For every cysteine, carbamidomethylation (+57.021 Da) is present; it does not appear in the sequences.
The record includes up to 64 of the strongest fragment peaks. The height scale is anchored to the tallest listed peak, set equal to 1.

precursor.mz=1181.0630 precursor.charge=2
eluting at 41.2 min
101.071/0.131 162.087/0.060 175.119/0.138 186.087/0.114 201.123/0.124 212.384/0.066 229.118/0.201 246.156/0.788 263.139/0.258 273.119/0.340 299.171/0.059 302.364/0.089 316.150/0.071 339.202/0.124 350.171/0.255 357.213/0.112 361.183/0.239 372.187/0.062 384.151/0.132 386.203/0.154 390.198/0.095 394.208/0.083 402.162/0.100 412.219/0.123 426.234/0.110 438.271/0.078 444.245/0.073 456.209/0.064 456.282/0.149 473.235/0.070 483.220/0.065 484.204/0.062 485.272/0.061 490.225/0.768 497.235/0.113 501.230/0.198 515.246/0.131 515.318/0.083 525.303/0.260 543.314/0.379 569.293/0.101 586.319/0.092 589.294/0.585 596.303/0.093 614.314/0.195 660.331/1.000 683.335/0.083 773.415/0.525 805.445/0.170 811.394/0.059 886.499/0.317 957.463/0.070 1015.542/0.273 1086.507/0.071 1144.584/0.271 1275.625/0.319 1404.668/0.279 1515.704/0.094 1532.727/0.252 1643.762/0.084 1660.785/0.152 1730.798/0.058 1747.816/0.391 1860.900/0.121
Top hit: VESGQLSQQEMEELLAVEDAR
Certainty: high, 99%
Modified residues: none; Elemental formula: C97H161N27O39S; Calculated monoisotopic mass: 2360.1166 Da; Bonds covered: 18 of 20; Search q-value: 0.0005; Residues whose order the peaks leave open: V1-E2, G4-Q5
Assigned peaks: 175.119 y1, 246.156 y2, 361.183 y3, 490.225 y4, 589.294 y5, 660.331 y6, 773.415 y7, 886.499 y8, 1015.542 y9, 1144.584 y10, 1275.625 y11, 1404.668 y12, 1532.727 y13, 1660.785 y14, 1747.816 y15, 1860.900 y16, 229.118 b2, 316.150 b3, 501.230 b5, 614.314 b6, 957.463 b9, 1086.507 b10, 1515.704 y13-NH3, 1643.762 y14-NH3, 1730.798 y15-NH3, 483.220 b5-H2O, 484.204 b5-NH3, 596.303 b6-H2O, 683.335 b7-H2O, 811.394 b8-H2O, 201.123 a2, 473.235 a5, 586.319 a6, 186.087 int. GQ, 273.119 int. SGQ, 299.171 int. GQL, 386.203 int. SGQL, 402.162 int. ESGQ, 101.071 immonium Q

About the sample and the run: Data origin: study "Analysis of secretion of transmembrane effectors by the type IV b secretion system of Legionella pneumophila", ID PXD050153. Organism of origin: Legionella pneumophila. Peptides were generated by digestion with trypsin. Acquisition details: instrument Q Exactive, fragmentation HCD.